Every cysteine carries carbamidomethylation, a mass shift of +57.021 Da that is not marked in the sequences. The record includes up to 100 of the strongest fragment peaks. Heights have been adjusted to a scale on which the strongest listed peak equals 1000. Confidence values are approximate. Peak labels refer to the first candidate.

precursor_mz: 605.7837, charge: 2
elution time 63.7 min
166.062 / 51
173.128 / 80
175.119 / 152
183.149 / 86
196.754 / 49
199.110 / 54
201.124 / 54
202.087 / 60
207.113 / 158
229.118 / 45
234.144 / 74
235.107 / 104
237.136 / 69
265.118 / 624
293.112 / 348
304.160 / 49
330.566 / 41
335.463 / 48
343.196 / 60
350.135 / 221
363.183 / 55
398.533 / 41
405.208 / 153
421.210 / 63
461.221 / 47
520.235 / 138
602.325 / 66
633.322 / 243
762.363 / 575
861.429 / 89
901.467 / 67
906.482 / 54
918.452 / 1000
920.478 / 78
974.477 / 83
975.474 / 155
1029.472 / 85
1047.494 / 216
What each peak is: y1 at 175.119; VE-CO internal at 201.124; VE internal at 229.118; a2 at 265.118; b2 at 293.112; y2 at 304.160; b3 at 350.135; y3 at 405.208; y4 at 520.235; y5 at 633.322; y6 at 762.363; y7 at 861.429; y8 at 918.452; y9 at 1047.494
Peptide: YEGVELDTER
ID confidence: 99%
Elemental formula: C51H79N13O21
Monoisotopic mass: 1209.5513 Da
Precursor mass error: +1.2 ppm
Matched intensity: 69%
Bonds covered: 9 of 9
Organism: Aquifex aeolicus
Neutral mass: 1209.553 Da
Order taken from the database: none

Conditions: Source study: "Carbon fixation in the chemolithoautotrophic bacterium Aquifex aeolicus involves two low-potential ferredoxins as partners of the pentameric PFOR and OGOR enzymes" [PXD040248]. The origin of the sample is Aquifex aeolicus. Cells lysed, total soluble and membrane proteins solubilised in 5% SDS, trypsin digested on S-Trap micro columns; nano-LC C18 (EASY-spray) on Q Exactive Plus, top-10 data-dependent acquisition, Proteome Discoverer/Sequest search. Experimental condition: strain: VF5; material: cells; medium: SME mineral medium with thiosulfate under H2/CO2; time: late exponential phase; extract: total protein extract (5% SDS), S-Trap digestion. Digestion enzyme: trypsin. Fragmentation = HCD.